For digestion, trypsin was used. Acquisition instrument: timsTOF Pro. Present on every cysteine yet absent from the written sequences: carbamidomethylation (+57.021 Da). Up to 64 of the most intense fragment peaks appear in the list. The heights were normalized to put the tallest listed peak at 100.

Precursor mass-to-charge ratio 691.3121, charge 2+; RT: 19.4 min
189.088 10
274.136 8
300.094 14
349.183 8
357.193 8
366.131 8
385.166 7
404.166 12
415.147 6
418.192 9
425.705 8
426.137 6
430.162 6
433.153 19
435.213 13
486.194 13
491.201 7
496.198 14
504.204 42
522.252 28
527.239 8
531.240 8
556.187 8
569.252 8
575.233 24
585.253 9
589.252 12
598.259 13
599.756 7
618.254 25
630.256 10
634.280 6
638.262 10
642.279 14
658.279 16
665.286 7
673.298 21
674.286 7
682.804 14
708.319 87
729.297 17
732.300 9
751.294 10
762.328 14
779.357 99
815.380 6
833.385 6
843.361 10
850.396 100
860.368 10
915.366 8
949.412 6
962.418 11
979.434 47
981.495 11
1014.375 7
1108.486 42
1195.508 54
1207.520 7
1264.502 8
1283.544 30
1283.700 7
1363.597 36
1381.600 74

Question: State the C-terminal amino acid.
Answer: Lysine, written K.

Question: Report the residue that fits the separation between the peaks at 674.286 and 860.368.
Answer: Gap 186.082: tryptophan (W), residue mass 186.079.

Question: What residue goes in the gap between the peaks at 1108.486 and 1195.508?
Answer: The gap comes to 87.022. The residue that fits is serine (S), residue mass 87.032.

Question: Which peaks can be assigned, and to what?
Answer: 850.396 is y8 | 779.357 is y7 | 708.319 is y6 | 1381.600 is parent | 1195.508 is y11 | 979.434 is y9 | 1108.486 is y10 | 522.252 is y5 | 433.153 is int(SSEE) | 762.328 is y7-NH3 | 682.804 is parent-NH3(2+) | 598.259 is y11(2+) | 435.213 is y4 | 589.252 is y11-H2O(2+) | 962.418 is y9-NH3 | 860.368 is b8 | 418.192 is y4-NH3 | 585.253 is b6-H2O | 274.136 is b3 | 425.705 is y8(2+) | 674.286 is b7 | 385.166 is b4-H2O

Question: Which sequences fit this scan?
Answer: {"VSSEEAAWSSNSK": 0.99}